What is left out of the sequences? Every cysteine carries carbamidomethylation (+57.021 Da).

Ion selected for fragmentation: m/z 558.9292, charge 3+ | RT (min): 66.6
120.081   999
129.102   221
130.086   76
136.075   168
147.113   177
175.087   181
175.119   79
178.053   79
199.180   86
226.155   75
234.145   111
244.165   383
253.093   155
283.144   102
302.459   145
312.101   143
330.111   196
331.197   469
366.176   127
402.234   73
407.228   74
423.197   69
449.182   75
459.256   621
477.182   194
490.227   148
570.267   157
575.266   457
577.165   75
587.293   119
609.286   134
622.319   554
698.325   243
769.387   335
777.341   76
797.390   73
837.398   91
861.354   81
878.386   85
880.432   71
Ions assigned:
ion	m/z
imm. F	120.081
y1-H2O	129.102
y1-NH3	130.086
y1	147.113
y2	234.145
b2	253.093
b3	366.176
b4	423.197
b5	570.267
y5	575.266
b6	698.325
y6	777.341
b7	797.390
y7-NH3	861.354
y7	878.386
b8-H2O	880.432
Best match: DHLGFQVTW[Oxidation]PDESK (confidence 90%)
Modified residues: oxidation on W9 | Formula: C75H107N19O25 | Calculated monoisotopic mass: 1673.7686 Da | Explained intensity: 41% | Observed mass: 1673.766 Da

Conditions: This sample is of Homo sapiens origin. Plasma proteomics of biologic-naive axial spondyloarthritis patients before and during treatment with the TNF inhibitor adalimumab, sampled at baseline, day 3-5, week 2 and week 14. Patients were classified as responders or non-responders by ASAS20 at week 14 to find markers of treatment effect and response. Digested with trypsin. Instrument used: Q Exactive HF.